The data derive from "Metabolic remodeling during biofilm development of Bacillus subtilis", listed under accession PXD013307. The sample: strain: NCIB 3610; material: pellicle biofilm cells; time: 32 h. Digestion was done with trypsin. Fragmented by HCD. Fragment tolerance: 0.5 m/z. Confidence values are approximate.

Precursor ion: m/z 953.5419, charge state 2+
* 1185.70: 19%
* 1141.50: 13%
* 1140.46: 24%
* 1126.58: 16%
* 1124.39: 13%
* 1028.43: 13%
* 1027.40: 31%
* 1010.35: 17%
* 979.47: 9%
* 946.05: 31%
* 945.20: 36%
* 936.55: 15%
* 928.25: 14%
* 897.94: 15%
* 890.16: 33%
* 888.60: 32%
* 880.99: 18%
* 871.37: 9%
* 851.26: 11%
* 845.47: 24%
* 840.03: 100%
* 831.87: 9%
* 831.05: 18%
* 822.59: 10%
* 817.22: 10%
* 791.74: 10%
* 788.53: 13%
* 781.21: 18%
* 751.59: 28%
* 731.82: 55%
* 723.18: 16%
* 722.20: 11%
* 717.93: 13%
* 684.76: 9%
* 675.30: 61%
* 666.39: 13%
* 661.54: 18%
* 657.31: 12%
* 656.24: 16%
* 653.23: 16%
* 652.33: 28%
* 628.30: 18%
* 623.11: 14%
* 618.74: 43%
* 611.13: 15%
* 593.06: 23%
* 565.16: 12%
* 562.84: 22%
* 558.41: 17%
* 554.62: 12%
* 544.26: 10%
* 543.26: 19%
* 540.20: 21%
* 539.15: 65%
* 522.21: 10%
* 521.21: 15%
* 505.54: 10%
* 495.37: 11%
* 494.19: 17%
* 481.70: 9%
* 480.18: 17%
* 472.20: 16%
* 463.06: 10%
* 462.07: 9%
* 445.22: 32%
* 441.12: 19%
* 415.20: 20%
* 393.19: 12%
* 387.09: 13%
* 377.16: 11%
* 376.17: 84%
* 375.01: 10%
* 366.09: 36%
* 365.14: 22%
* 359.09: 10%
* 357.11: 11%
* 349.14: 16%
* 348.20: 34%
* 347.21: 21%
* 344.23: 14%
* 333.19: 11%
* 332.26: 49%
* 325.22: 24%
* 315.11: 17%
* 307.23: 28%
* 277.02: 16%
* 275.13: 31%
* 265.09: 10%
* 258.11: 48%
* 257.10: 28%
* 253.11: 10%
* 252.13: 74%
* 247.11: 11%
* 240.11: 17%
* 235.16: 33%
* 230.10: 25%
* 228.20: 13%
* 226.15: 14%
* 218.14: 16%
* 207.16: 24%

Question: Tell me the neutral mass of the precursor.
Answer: 1905.069 Da = 2 × (m/z − 1.00728).

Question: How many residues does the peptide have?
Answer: Peptide length = 17 residues.

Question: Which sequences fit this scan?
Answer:
- KPVFAIC[Carbamidomethyl]HGPQLLINAK | firm, 98%

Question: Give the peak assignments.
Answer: 218.14 is y2, 332.26 is y3, 445.22 is y4, 558.41 is y5, 226.15 is b2, 325.22 is b3, 472.20 is b4, 543.26 is b5, 656.24 is b6, 307.23 is b3-18, 936.55 is b8-17 or y9-17